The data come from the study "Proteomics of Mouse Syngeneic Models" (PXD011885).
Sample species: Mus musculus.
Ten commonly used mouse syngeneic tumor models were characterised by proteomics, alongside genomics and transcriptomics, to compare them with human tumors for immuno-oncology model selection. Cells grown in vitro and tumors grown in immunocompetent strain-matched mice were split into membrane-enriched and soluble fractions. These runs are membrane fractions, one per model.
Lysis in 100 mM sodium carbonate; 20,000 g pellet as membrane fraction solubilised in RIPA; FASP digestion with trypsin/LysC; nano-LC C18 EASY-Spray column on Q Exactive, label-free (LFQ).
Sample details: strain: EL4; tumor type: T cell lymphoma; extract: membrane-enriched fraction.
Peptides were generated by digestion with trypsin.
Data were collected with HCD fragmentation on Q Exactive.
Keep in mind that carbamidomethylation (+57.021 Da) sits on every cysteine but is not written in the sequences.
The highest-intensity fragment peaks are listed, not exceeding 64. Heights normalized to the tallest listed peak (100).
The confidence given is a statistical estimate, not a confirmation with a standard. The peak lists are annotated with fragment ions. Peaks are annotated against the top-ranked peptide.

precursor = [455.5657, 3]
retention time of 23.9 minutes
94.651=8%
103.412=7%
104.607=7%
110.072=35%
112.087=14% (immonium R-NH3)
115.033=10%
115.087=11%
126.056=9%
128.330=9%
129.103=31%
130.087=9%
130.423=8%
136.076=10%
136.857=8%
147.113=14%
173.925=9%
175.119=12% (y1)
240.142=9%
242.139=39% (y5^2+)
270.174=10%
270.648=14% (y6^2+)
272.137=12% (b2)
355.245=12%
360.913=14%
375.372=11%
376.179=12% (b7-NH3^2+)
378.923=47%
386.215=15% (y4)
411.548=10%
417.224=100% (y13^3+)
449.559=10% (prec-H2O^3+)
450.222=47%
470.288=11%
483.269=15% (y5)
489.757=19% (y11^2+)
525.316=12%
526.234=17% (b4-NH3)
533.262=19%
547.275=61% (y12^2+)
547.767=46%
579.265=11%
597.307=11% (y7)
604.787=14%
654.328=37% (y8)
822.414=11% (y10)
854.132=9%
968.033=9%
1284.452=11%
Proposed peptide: DRDRPAGGGPGGPR, confident, 99%
Chemical formula: C54H89N23O19; Error: +3.5 ppm; Share of listed intensity explained: 45%; Cleavages seen: 10 of 13; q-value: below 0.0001; Source protein: E3 ubiquitin-protein ligase ZNRF2 (Znrf2, Q71FD5); Location: 123-136; Protein's organism: Mus musculus; Precursor neutral mass: 1363.675 Da